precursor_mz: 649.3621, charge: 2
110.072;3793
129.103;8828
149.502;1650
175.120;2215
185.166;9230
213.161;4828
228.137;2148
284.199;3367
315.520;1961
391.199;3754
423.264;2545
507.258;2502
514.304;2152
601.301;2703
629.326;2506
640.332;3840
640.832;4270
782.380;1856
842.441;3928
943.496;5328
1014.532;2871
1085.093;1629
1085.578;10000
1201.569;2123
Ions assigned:
175.120,y1 +R
514.304,y4 +LPE
629.326,y5 +D
842.441,y7 +NV
943.496,y8 +T
1014.532,y9 +A
1085.578,y10 +A
213.161,b2 +VI
284.199,b3 +A
185.166,a2
Sequences that fit: {"VIAATNVDLPER": 0.99}
Modified residues: none
Formula: C56H96N16O19
Monoisotopic mass: 1296.7038 Da
Error: +4.5 ppm
Backbone bonds with an ion: 7 of 11
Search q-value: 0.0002
Source protein: Fis family transcriptional regulator (C3Y92_04780, A0A4P6HJG2)
Protein positions: 755-766
Observed mass: 1296.710 Da
Residues whose order the peaks leave open: V1-I2, N6-V7, L9-E11

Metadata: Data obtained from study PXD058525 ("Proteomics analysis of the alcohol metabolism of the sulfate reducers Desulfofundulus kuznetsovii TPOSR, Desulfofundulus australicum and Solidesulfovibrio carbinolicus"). Recorded for this sample: material: cells; genotype: wild type; treatment: electron donor: ethanol; dose: 20 mM; medium: sulfate basal medium with cobalt and vitamin B12; time: mid-exponential phase. Cleaved with trypsin. Fragmentation by HCD; spectra measured on Orbitrap Exploris 480.